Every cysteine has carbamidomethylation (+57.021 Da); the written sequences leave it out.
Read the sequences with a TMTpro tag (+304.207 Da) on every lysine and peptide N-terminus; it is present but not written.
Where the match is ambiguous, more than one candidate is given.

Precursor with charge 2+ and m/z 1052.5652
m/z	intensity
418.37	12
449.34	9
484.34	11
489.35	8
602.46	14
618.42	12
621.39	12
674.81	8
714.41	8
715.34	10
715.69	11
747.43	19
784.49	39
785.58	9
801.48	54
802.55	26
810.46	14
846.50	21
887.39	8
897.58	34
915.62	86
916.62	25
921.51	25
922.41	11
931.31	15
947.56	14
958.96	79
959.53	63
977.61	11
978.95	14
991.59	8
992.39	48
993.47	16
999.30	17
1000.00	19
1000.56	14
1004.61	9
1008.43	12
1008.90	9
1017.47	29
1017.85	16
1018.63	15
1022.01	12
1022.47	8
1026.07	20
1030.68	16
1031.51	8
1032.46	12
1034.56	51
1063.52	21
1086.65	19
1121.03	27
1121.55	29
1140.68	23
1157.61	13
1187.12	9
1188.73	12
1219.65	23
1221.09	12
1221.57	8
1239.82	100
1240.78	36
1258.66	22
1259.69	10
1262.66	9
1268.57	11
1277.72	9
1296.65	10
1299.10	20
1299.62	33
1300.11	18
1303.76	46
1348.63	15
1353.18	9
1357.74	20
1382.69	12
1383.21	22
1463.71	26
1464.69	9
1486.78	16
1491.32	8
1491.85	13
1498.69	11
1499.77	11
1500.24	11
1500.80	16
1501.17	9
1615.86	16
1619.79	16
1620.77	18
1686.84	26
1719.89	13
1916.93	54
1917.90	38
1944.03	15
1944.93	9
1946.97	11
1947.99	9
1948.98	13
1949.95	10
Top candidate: LAEEVTAGLDGMEVPLR (99%)
PTMs: only the fixed ones | Mass error: -2.3 ppm | Share of listed intensity explained: 24% | Bonds covered: 12 of 16 | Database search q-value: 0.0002 | Measured neutral mass: 2103.116 Da | Residues whose order the peaks leave open: G8-L9, G11-M12, P15-R17
Matched peaks:
- 418.37: b1
- 484.34: y4
- 489.35: b2
- 618.42: b3
- 747.43: b4
- 784.49: y7-NH3
- 785.58: y7-NH3 isotope
- 801.48: y7
- 802.55: y7 isotope
- 846.50: b5
- 947.56: b6
- 1000.56: b7-H2O
- 1086.65: y10
- 1157.61: y11
- 1188.73: b9
- 1258.66: y12
- 1259.69: y12 isotope
- 1303.76: b10
- 1357.74: y13
- 1486.78: y14
- 1491.85: b12
- 1615.86: y15
- 1620.77: b13
- 1686.84: y16
- 1719.89: b14

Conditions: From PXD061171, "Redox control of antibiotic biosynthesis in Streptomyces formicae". The sample was prepared from Streptomyces formicae. Experimental condition: material: whole-cell biomass; medium: SFM agar; time: 5 days growth. The protease used was trypsin. The measurements used Orbitrap Eclipse as the mass spectrometer and CID for fragmentation. The fragment scans are low resolution (about ±0.5 m/z).